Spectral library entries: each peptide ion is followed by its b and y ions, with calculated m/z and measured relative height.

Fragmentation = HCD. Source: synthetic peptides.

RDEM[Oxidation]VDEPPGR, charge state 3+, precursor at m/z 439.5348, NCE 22
175.119 ... 1 <y(1)>
213.627 ... 40 <y(4)++>
232.140 ... 3 <y(2)>
272.135 ... 3 <b(2)>
274.610 ... 20 <b(4)++>
278.148 ... 4 <y(5)++>
324.145 ... 7 <b(5)++>
329.193 ... 30 <y(3)>
335.661 ... 3 <y(6)++>
381.658 ... 17 <b(6)++>
401.178 ... 8 <b(3)>
426.246 ... 100 <y(4)>
446.179 ... 3 <b(7)++>
548.213 ... 62 <b(4)>
555.289 ... 31 <y(5)>
647.282 ... 26 <b(5)>
670.315 ... 26 <y(6)>
762.309 ... 21 <b(6)>
769.384 ... 3 <y(7)>
891.351 ... 17 <b(7)>

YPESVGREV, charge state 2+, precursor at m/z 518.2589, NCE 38
261.123 ... 8 <b(2)>
390.166 ... 2 <b(3)>
395.198 ... 2 <b(7)++>
403.230 ... 2 <y(3)>
436.727 ... 20 <y(8)++>
460.251 ... 24 <y(4)>
559.320 ... 18 <y(5)>
646.352 ... 100 <y(6)>
775.394 ... 90 <y(7)>
872.447 ... 32 <y(8)>

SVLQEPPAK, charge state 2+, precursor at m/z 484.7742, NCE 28
147.113 ... 7 <y(1)>
187.108 ... 59 <b(2)>
218.150 ... 2 <y(2)>
300.192 ... 9 <b(3)>
315.203 ... 8 <y(3)>
335.182 ... 5 <y(6)++>
391.724 ... 43 <y(7)++>
412.255 ... 79 <y(4)>
428.250 ... 2 <b(4)>
441.258 ... 1 <y(8)++>
541.298 ... 40 <y(5)>
557.293 ... 2 <b(5)>
669.357 ... 43 <y(6)>
782.441 ... 100 <y(7)>